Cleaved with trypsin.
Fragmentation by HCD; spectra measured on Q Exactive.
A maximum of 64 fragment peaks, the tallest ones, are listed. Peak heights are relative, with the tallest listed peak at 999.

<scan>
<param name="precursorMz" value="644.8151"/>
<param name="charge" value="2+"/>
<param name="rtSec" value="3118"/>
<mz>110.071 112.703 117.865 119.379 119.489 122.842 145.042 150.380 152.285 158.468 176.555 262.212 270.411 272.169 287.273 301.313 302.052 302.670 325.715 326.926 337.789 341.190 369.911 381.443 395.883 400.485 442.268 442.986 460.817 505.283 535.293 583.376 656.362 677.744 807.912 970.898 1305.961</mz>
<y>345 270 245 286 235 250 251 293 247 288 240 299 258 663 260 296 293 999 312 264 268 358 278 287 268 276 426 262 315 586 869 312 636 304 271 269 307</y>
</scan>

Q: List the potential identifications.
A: {"(+304.21)-HVDPPS(+79.97)PR": "firm"}

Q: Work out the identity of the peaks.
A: 110.071 (imm(H)) | 272.169 (y2) | 341.190 (y3-H3PO4) | 442.268 (b1) | 535.293 (y5-H3PO4) | 656.362 (b3)

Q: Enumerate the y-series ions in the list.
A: y2.